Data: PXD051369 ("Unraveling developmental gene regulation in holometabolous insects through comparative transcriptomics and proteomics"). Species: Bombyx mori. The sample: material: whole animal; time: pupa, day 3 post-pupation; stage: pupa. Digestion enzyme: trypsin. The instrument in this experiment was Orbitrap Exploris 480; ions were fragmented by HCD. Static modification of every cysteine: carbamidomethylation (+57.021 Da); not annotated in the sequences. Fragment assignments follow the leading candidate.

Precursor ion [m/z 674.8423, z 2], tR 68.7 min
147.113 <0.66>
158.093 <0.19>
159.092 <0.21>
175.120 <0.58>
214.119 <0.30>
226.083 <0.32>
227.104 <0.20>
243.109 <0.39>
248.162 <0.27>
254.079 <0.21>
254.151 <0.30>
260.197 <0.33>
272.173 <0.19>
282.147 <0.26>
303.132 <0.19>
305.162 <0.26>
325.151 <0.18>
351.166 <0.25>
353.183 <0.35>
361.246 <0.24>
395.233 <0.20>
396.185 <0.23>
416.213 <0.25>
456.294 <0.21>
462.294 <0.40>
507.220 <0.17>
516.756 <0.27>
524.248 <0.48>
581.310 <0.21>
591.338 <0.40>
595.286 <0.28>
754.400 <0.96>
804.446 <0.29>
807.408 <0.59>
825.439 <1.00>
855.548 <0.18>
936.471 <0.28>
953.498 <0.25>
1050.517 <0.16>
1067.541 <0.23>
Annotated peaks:
147.113 → y1+ +K
260.197 → y2+ +L
361.246 → y3+ +T
462.294 → y4+ +T
591.338 → y5+ +E
754.400 → y6+ +Y
825.439 → y7+ +A
953.498 → y8+ +Q
1067.541 → y9+ +N
282.147 → b3+ +[-17.0265]-QAV
396.185 → b4+ +N
524.248 → b5+ +Q
595.286 → b6+ +A
936.471 → y8-NH3+
1050.517 → y9-NH3+
507.220 → b5-NH3+
254.151 → a3+
214.119 → internal VN
243.109 → internal NQ
Best hit: [-17.0265]-QAVNQAYETTLK, probability 0.99
Mods: cyclisation to pyroglutamate on the N-terminus; Calculated monoisotopic mass: 1347.6670 Da; Mass error: +2.2 ppm; Bonds covered: 9 of 11